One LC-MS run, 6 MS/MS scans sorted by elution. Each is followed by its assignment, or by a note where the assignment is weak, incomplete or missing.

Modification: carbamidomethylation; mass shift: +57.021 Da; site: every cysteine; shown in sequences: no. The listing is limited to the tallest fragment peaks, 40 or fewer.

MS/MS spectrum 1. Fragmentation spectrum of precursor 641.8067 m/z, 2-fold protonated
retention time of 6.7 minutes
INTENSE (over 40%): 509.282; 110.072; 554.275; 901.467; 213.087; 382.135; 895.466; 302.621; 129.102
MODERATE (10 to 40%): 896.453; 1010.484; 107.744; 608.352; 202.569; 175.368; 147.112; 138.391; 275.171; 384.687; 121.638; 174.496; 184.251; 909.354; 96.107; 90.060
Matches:
#1 SSPDSAEVPHQK picked at isotope +1: 99%
Bonds covered: 7 of 11 | Measured neutral mass: 1281.599 Da (M+1 peak)
Fragment assignments: 110.072: immonium H; 129.102: y1-H2O; 147.112: y1; 213.087: internal PD; 275.171: y2; 509.282: y4; 554.275: y10++; 608.352: y5; 895.466: y8; 1010.484: y9

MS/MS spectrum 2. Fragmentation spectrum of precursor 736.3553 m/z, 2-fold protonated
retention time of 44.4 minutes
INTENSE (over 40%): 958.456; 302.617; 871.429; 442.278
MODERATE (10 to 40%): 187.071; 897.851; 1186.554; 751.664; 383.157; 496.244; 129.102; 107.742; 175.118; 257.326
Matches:
#1 EGVDLSGQDQ(deam)PLGR: 55%
#2 EGVDLSGQ(deam)DQPLGR: 30%
Positional isomers that this scan does not fully resolve.
Measured neutral mass: 1470.696 Da
Fragment assignments (top candidate): 175.118: y1; 187.071: b2; 383.157: b4-H2O; 442.278: y4; 496.244: b5-H2O; 871.429: y8; 958.456: y9; 1186.554: y11

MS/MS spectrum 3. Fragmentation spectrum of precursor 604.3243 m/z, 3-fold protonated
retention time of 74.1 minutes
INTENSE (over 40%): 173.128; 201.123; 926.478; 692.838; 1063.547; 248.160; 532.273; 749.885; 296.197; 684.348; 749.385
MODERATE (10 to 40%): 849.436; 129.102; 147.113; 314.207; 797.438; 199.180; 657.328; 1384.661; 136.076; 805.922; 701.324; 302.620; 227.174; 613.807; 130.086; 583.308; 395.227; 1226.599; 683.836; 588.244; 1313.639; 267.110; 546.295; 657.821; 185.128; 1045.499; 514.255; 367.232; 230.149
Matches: unknown
Measured neutral mass: 1809.951 Da

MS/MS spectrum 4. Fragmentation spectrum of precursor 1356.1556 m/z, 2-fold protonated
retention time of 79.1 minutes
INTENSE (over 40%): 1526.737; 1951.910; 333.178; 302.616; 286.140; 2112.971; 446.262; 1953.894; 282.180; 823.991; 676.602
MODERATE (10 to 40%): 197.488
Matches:
#1 VADLSICPDNVGCNTYSTALLIGEK picked at isotope +1: 35%
#2 VADLSICPDN(deam)VGCNTYSTALLIGEK: 25%
Deamidation and a 13C precursor both add about 1 Da.
Measured neutral mass: 2710.297 Da (M+1 peak)
Fragment assignments (top candidate): 286.140: b3; 333.178: y3; 446.262: y4; 1526.737: y14; 1951.910: y18

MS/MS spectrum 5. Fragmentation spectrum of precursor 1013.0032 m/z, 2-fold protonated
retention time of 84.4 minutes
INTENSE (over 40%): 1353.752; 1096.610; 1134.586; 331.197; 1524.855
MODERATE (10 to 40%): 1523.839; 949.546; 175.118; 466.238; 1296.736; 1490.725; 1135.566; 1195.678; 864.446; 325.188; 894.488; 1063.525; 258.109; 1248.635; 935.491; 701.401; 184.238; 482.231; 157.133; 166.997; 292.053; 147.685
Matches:
#1 EAGLYDQIAQAYAALDPSK picked at isotope +1: 90%
Bonds covered: 7 of 18 | Measured neutral mass: 2023.992 Da (M+1 peak)
Fragment assignments: 258.109: b3; 331.197: y3; 864.446: y8; 935.491: y9; 1063.525: y10; 1134.586: y11; 1490.725: y14

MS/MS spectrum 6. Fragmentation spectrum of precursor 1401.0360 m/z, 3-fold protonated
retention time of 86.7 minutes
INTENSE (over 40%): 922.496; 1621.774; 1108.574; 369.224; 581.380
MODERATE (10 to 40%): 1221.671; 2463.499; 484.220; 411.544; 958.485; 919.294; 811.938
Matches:
#1 WDLSIQTIPEEKQDDFEFDILDATKIWPEDLVPPR picked at isotope +2: 45%
#2 WDLSIQ(deam)TIPEEKQDDFEFDILDATKIWPEDLVPPR picked at isotope +1: 15%
Deamidation and a 13C precursor both add about 1 Da.
Measured neutral mass: 4200.086 Da (M+2 peak)
Fragment assignments (top candidate): 369.224: y3; 484.220: b4-H2O; 581.380: y5; 922.496: y8; 1108.574: y9; 1221.671: y10; 1621.774: y27++

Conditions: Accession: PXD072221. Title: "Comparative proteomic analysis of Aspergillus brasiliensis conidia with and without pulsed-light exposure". Sample: Aspergillus brasiliensis CBS 101740. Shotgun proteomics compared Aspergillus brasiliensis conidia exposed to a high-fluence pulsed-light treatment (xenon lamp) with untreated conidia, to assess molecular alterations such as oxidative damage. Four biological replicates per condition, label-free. The sample: strain: CBS 101740; material: conidia; treatment: untreated control; dose: 0 J/cm2. Enzymatic digestion was performed using trypsin. Instrument used: Q Exactive HF.